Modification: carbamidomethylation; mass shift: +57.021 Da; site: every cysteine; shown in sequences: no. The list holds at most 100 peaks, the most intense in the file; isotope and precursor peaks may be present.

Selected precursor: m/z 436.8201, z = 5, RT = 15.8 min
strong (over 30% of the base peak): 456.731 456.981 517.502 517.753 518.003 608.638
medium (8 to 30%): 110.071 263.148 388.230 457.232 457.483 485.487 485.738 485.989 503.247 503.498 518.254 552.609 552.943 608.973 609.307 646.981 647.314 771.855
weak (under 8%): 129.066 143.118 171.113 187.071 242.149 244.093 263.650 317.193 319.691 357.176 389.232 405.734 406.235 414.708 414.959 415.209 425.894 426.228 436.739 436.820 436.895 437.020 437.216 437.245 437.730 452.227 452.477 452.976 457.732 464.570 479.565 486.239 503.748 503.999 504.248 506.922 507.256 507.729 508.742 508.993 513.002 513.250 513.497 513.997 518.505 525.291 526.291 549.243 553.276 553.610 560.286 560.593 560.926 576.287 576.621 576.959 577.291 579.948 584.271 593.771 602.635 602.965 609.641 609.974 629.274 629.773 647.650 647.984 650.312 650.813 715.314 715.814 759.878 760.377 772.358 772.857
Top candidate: LGADPAHQDRHGDTALHAAAR (confidence 99%)
Formula: C90H142N34O30; Calculated mass: 2179.0631 Da; Error: +0.5 ppm; Cleavages seen: 12 of 20; Precursor neutral mass: 2179.064 Da; Order not fixed by the main ion series: L1-G2, A6-H7, Q8-D9, H11-D13, T14-A15, A19-R21
Labelled peaks:
608.64	y17^3+
608.97	y17^3+ iso1
609.31	y17^3+ iso2
388.23	y4
771.86	b15^2+
263.15	y5^2+
646.98	y18^3+
647.31	y18^3+ iso1
110.07	immonium H
576.29	y16^3+
772.36	b15^2+ iso1
609.64	y17^3+ iso3
506.92	y14^3+
576.62	y16^3+ iso1
171.11	b2
437.02	precursor^5+ iso1
525.29	y5
436.82	precursor^5+
317.19	y3
405.73	y8^2+
244.09	int. GAD
647.65	y18^3+ iso2
507.26	y14^3+ iso1
357.18	b4
772.86	b15^2+ iso2
143.12	a2
425.89	y12^3+
389.23	y4 iso1
576.96	y16^3+ iso2
406.24	y8^2+ iso1
560.29	y11^2+
319.69	y6^2+
760.38	y14^2+ iso1
263.65	y5^2+ iso1
242.15	b3
759.88	y14^2+
526.29	y5 iso1
647.98	y18^3+ iso3
577.29	y16^3+ iso3
549.24	int. PAHQD
426.23	y12^3+ iso1

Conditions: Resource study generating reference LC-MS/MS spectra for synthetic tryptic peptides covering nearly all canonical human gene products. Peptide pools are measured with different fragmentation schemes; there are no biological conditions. Experimental condition: run type: standard. Fragmentation by HCD. The peptides are synthetic standards.